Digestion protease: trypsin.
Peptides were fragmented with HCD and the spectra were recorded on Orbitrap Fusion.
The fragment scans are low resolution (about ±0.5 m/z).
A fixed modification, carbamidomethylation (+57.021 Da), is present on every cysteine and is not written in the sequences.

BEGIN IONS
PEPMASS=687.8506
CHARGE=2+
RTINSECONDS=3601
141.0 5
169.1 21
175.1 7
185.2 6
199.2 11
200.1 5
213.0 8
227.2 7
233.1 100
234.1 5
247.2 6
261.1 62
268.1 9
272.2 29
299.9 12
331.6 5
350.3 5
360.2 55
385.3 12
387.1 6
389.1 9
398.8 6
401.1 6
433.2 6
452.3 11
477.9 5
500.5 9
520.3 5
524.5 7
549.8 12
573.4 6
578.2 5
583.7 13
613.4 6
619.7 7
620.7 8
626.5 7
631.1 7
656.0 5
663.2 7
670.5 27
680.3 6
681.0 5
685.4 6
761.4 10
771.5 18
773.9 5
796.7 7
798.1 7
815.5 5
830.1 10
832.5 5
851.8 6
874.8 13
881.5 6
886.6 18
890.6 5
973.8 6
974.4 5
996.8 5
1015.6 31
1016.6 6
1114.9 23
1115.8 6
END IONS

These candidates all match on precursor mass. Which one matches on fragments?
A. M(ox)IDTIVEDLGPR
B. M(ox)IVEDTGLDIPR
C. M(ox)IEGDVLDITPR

M(ox)IVEDTGLDIPR (B).

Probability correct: 99%
Ions assigned: 233.1: a2, 261.1: b2, 360.2: b3, 1015.6: y9, 272.2: y2, 670.5: y6, 771.5: y7, 886.6: y8, 385.3: y3, 500.5: y4, 175.1: y1, 613.4: y5, 1016.6: y9 M+1